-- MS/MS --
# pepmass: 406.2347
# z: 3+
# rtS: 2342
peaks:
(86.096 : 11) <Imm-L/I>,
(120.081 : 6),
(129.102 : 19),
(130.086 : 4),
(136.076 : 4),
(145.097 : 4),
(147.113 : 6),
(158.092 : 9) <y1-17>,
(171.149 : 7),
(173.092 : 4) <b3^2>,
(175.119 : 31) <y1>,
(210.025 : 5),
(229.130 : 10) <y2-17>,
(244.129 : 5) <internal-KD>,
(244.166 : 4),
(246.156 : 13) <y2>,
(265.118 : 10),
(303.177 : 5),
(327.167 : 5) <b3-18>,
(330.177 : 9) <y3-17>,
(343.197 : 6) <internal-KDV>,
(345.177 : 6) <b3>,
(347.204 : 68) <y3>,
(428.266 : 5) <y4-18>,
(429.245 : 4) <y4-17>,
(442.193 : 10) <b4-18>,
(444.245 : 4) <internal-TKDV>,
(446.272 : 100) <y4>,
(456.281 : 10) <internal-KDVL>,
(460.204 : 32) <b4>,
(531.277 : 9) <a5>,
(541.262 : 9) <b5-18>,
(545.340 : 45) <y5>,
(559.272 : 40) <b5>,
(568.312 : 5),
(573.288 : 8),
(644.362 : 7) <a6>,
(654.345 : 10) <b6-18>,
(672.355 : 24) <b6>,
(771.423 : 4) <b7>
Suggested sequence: DTKDVLVVTAR [0.98]
Elemental formula: C52H93N15O18
Cleavages seen: 8 of 10
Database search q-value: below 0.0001
Protein's organism: Pisum sativum
Residues the ladder does not order: D1-K3

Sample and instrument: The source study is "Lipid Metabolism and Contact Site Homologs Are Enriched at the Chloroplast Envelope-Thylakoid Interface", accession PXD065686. organism=Lathyrus oleraceus. Sample conditions: material: chloroplast membrane fraction; extract: sucrose gradient membrane fraction, in-gel tryptic digest. For digestion, trypsin was used. Note that the instrument was Orbitrap Eclipse.